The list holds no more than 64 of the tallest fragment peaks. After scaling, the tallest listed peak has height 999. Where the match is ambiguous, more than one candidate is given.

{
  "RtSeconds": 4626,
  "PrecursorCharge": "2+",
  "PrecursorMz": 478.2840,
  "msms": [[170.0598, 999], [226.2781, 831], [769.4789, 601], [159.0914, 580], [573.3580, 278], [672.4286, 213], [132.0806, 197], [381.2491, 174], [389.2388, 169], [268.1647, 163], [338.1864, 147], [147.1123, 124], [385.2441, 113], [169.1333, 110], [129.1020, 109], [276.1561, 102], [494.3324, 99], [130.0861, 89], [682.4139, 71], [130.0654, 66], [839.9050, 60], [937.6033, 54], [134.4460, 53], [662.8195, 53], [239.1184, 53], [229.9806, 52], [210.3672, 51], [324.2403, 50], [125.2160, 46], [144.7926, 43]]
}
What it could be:
  WPVALIEK, 99%
Chemical formula: C47H74N10O11
Backbone bonds with an ion: 6 of 7
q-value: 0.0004
Stretches of unproven order: A4-L5
Fragment annotation:
769.4789	y7
159.0914	imm. W
573.3580	y5
672.4286	y6
381.2491	internal-PVAL
389.2388	y3
268.1647	internal-PVA
147.1123	y1
385.2441	y7²⁺
129.1020	y1-H2O
276.1561	y2
494.3324	internal-PVALI
130.0861	y1-NH3

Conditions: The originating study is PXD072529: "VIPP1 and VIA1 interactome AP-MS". Organisms in this study: Synechocystis sp. PCC 6803 and Chlamydomonas reinhardtii. Recorded for this sample: extract: co-immunoprecipitation eluate, in-gel trypsin digest. The digesting enzyme was trypsin. Fragmented by HCD.